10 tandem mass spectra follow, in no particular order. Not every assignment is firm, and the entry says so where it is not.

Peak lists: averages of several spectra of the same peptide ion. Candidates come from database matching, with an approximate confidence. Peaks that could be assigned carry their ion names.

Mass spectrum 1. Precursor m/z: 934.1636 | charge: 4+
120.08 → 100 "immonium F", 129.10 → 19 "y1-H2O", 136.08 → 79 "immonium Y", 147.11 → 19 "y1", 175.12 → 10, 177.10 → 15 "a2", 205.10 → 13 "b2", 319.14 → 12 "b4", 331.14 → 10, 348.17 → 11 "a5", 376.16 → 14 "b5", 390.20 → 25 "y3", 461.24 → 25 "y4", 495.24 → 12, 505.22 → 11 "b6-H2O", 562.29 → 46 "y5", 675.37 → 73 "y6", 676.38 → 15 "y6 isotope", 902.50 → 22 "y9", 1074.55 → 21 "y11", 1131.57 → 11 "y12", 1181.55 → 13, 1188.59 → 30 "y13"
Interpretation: GFGGGFGGGSGGGFGGGYGSGFGGFGGFGGGAGGGDGGILTANEK
Confidence: highly likely

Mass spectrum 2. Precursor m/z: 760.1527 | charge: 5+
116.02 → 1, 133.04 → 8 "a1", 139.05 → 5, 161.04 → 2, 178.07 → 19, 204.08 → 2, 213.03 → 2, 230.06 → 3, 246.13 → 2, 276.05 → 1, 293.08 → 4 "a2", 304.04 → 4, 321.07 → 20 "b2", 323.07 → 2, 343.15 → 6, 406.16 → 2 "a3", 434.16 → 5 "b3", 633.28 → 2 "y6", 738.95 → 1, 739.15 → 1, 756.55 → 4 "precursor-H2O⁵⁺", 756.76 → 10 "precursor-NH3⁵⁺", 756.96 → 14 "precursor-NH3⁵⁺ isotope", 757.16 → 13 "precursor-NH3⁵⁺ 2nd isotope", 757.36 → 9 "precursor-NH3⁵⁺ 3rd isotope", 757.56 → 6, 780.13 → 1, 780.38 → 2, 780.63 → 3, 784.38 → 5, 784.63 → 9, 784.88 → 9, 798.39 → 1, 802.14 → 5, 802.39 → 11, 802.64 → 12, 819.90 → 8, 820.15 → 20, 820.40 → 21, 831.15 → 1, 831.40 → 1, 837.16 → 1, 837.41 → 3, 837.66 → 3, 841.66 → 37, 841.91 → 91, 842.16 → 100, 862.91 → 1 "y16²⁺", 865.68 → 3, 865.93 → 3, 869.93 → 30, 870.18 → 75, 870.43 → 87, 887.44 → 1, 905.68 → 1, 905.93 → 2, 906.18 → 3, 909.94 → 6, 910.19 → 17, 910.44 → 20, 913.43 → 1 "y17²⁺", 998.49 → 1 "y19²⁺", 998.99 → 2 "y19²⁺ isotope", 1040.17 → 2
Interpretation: C(cam)C(cam)ISAAPYRGVSC(cam)YRGLTGFGSRSLC(cam)NLGSC(cam)GPR
Confidence: about even

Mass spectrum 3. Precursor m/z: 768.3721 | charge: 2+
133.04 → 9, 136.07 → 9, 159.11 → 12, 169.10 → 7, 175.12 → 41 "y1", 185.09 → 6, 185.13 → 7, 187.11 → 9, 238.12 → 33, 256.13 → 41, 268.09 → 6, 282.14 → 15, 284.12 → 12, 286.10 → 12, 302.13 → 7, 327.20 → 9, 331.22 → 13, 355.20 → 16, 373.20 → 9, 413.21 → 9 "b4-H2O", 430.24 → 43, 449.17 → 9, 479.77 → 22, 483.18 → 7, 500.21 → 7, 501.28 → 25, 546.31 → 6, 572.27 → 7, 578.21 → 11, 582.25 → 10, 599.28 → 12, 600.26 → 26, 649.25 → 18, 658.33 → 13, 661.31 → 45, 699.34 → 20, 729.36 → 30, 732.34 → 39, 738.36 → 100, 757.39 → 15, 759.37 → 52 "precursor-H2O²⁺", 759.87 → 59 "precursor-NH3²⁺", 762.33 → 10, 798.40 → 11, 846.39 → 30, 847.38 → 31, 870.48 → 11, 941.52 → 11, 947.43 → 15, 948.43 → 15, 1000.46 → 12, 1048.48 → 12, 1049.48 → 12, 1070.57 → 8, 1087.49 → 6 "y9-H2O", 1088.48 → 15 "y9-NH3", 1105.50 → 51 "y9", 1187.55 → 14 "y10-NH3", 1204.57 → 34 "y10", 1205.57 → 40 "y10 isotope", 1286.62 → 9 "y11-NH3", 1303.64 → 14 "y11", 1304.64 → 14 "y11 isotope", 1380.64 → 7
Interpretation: MTVVEEADDDKKR
Confidence: highly likely

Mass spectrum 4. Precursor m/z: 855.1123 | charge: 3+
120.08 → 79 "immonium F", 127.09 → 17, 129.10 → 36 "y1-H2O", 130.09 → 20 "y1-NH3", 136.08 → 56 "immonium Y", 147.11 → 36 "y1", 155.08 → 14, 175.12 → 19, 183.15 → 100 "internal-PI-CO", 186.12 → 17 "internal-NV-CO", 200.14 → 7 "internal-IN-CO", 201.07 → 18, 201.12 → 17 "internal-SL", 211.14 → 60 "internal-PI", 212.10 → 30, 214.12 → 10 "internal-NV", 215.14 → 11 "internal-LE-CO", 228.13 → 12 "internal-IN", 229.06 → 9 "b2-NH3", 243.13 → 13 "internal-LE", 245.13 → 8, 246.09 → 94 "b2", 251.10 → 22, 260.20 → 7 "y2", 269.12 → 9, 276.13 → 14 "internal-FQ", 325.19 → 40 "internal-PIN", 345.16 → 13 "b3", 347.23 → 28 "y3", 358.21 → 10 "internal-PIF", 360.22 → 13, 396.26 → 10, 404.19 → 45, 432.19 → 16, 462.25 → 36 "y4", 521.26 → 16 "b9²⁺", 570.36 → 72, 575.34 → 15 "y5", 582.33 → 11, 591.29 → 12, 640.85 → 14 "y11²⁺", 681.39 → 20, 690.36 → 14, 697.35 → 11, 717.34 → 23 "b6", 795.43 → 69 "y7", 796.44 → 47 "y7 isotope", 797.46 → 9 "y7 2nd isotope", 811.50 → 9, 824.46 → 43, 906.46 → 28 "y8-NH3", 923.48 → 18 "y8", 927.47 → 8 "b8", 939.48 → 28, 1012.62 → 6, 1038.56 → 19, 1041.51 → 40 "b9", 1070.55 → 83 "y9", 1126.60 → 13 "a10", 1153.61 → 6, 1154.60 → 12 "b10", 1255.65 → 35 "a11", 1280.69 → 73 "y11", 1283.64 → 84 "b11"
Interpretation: MNVDTRPINLEPIFQGYIDSLK
Confidence: almost certain

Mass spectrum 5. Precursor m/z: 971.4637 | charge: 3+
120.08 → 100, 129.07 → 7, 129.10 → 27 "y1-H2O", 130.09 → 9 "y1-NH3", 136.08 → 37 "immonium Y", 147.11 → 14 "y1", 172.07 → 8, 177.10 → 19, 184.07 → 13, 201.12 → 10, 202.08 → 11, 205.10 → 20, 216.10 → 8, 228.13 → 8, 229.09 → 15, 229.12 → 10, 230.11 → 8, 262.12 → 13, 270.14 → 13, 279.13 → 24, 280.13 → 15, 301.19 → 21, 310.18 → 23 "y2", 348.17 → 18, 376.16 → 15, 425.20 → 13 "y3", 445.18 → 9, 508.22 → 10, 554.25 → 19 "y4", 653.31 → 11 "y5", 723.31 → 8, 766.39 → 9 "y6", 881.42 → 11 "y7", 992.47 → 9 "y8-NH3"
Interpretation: EMLSGDGVRLDSELRNMQDLVEDYK
Confidence: highly likely

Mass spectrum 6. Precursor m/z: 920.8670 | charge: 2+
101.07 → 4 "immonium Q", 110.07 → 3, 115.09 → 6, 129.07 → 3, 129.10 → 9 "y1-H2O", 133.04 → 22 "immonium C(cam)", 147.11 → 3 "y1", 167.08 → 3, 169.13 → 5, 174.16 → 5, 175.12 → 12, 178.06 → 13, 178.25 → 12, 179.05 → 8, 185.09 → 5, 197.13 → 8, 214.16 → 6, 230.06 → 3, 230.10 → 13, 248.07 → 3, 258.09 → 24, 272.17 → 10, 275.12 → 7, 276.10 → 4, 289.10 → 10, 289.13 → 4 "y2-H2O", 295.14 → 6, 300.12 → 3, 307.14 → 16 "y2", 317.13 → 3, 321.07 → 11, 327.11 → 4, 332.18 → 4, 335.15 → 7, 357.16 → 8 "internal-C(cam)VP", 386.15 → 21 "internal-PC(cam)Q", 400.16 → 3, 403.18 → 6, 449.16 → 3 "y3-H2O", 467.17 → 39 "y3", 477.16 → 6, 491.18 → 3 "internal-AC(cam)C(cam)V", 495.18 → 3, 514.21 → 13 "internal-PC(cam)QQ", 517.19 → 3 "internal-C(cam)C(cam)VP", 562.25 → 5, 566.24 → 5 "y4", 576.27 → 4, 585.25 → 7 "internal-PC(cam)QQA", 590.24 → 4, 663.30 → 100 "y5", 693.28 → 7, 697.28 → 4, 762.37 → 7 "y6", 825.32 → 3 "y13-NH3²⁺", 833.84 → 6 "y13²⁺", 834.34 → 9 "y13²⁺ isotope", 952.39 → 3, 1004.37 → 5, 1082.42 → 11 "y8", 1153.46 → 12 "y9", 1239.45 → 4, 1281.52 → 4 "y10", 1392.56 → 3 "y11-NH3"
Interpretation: SSPC(cam)QQAC(cam)C(cam)VPVC(cam)C(cam)K
Confidence: almost certain

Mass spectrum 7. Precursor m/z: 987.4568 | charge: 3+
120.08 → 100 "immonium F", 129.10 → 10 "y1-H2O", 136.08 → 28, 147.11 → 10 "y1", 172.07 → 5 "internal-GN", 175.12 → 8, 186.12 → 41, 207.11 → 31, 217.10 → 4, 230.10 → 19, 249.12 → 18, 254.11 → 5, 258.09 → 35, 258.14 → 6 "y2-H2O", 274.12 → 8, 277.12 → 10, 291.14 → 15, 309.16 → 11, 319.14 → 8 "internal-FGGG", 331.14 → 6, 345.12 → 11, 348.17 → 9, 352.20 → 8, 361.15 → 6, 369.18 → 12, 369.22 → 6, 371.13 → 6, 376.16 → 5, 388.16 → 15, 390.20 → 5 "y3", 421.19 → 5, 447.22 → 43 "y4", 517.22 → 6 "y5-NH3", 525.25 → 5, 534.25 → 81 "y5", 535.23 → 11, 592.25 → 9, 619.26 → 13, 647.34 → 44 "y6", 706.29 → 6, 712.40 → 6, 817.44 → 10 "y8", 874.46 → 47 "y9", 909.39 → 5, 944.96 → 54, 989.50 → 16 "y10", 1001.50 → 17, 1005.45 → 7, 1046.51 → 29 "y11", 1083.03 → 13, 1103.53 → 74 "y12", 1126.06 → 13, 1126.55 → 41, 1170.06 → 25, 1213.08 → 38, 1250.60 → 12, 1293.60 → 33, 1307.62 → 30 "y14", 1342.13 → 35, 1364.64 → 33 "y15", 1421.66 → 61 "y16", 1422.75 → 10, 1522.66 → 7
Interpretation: GGAGSVFGGGFGGGVGGGFGGGFGGGDGGLLSGNEK
Confidence: highly likely

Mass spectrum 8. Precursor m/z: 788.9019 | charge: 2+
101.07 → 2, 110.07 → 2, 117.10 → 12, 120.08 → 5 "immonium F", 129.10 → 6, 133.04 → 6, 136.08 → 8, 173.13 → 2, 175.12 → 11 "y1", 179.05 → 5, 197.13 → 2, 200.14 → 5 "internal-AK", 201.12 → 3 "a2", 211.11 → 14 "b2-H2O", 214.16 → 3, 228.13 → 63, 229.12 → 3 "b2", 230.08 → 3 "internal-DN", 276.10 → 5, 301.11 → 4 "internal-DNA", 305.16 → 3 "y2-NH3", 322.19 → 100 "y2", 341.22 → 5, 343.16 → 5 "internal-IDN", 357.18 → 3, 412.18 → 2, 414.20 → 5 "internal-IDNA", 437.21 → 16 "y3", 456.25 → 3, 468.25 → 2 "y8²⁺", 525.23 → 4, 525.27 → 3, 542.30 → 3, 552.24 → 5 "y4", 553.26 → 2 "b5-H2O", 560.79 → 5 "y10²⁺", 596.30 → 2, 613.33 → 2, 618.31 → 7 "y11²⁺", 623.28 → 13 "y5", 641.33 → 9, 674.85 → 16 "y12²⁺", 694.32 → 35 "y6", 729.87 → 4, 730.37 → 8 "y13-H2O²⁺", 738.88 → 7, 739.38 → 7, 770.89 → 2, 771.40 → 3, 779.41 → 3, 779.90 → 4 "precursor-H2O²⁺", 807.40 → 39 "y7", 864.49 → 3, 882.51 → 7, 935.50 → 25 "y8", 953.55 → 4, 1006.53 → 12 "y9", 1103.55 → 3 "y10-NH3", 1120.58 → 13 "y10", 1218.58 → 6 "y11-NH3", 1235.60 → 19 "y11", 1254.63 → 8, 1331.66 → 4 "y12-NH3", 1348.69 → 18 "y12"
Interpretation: VEIDNAKLAADDFR
Confidence: almost certain

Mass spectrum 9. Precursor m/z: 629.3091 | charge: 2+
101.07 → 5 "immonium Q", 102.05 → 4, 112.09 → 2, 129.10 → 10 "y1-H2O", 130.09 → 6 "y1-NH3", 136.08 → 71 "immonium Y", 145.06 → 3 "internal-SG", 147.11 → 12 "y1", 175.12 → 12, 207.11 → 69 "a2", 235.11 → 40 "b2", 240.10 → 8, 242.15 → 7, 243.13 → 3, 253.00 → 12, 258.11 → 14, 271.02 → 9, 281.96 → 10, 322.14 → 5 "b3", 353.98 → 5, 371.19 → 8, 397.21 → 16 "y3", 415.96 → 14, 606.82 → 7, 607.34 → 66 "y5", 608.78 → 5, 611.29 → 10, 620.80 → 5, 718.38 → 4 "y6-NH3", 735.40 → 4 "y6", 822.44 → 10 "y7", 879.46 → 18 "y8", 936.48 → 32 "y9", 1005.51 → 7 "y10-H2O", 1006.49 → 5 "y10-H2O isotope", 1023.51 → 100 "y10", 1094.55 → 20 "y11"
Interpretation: YASGGSQPLSYK
Confidence: almost certain

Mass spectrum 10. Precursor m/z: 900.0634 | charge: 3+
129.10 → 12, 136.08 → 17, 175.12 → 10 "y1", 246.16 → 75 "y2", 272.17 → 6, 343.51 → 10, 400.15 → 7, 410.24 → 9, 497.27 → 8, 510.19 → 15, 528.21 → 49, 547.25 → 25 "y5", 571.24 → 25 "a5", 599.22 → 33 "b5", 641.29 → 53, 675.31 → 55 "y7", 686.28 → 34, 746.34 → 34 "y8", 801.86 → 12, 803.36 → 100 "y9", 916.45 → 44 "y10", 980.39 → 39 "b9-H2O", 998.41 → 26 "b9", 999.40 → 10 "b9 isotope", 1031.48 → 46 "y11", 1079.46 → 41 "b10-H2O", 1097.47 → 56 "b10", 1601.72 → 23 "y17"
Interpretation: VSC(cam)DHPSNTVPSGSNQDLGAGAGEDAR
Confidence: highly likely

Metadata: The material is from Homo sapiens. Peptide fragmentation: HCD.